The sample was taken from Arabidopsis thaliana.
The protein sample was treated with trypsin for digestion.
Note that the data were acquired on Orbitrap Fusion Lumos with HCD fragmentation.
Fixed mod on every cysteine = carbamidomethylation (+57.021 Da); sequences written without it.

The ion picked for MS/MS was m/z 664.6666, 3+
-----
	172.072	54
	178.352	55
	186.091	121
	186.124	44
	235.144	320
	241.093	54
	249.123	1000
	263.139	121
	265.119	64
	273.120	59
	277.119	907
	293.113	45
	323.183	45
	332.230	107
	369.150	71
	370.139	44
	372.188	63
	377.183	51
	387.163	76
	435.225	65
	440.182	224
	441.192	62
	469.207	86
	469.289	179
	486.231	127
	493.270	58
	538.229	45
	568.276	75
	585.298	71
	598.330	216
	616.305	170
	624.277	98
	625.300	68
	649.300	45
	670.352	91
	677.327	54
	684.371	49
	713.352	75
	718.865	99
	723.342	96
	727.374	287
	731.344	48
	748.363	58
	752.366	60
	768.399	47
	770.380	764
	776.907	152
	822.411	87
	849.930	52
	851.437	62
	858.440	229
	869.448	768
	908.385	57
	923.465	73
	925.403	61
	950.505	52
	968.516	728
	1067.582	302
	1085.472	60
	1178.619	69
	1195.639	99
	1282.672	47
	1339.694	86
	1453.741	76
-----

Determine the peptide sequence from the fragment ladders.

Converting the precursor at m/z 664.6666 (3+) to neutral mass gives 1990.978 Da.

y ions read from the C-terminal end; the starting point is water plus a proton (19.018):
y ion 332.230: +313.212 = an unassigned stretch
y ion 469.289: +137.059 = H
y ion 598.330: +129.041 = E
y ion 713.352: +115.022 = D
y ion 770.380: +57.028 = G
y ion 869.448: +99.068 = V
y ion 968.516: +99.068 = V
y ion 1067.582: +99.066 = V
y ion 1195.639: +128.057 = Q
y ion 1282.672: +87.033 = S
y ion 1339.694: +57.022 = G
y ion 1453.741: +114.047 = N
MH+ minus the last y ion: 538.24 = an unassigned stretch

b series (read from the N-terminus; start 1.007, a proton):
b2 277.119: +276.112 = a gap that fits E + F (order open)
b3 440.182: +163.063 = Y
b ion 925.403: +485.221 = an unassigned stretch

b 440.182 plus y 1453.741 differs from the neutral mass plus two protons by 99.07 = V

What the steps support is [276.112 Da]YVNGSQVVVGDEH[313.212 Da]; they leave the rest open.

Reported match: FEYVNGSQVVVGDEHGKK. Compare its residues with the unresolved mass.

FE weighs 276.111, for the gap of 276.112.
GKK weighs 313.211, for the gap of 313.212.
Total: 1990.975 Da calculated, 1990.978 Da from the precursor.

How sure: near certain
Fragment ions:
* 172.072 = int NG
* 186.124 = int GK
* 235.144 = y4^2
* 249.123 = a2
* 263.139 = int YV
* 265.119 = int EY-CO
* 273.120 = int GSQ
* 277.119 = b2
* 293.113 = int EY
* 323.183 = int HGK
* 332.230 = y3
* 372.188 = int GSQV
* 377.183 = y7-NH3^2
* 387.163 = int NGSQ
* 435.225 = y8^2
* 440.182 = b3
* 469.289 = y4
* 598.330 = y5
* 670.352 = y13^2
* 713.352 = y6
* 718.865 = y14-NH3^2
* 727.374 = y14^2
* 752.366 = y7-H2O
* 768.399 = y15-NH3^2
* 770.380 = y7
* 776.907 = y15^2
* 849.930 = y16-NH3^2
* 851.437 = y8-H2O
* 858.440 = y16^2
* 869.448 = y8
* 908.385 = b8-NH3
* 925.403 = b8
* 950.505 = y9-H2O
* 968.516 = y9
* 1067.582 = y10
* 1178.619 = y11-NH3
* 1195.639 = y11
* 1282.672 = y12
* 1339.694 = y13
* 1453.741 = y14